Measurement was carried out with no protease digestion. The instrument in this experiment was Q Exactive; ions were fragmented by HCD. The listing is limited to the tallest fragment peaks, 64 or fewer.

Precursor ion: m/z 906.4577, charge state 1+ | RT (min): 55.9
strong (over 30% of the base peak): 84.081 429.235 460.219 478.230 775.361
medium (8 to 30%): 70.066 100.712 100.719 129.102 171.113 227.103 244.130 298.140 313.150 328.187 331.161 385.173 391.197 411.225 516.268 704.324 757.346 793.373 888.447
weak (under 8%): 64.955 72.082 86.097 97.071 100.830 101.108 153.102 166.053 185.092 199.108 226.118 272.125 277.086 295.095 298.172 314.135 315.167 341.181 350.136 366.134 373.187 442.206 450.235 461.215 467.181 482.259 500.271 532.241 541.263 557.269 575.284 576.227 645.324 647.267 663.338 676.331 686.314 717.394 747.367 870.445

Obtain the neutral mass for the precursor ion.
Using (m/z − 1.00728) × 1, the mass is 905.450 Da.

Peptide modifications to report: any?
None.

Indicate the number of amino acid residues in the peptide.
It contains 8 residues.

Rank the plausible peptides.
1. KDFSPEAL - 99%

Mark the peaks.
y4 at 429.235, y5 at 516.268, y6 at 663.338, b2 at 244.130, b3 at 391.197, b4 at 478.230, b5 at 575.284, b6 at 704.324, b7 at 775.361, y4-H2O at 411.225, y6-H2O at 645.324, b4-H2O at 460.219, b5-H2O at 557.269, b6-H2O at 686.314, b7-H2O at 757.346, a1 at 101.108, a4 at 450.235, a6 at 676.331, a7 at 747.367, prec-H2O at 888.447, internal SP at 185.092, internal PE-CO at 199.108, internal PE at 227.103, internal PEA at 298.140, internal SPE at 314.135, internal DFS at 350.136, internal SPEA at 385.173, Imm-P at 70.066, Imm-K-NH3 at 84.081, Imm-L/I at 86.097

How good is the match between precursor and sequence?
The theoretical value, m/z 906.4567, yields a relative error of +1.1 ppm.

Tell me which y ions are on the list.
y4, y5 and y6.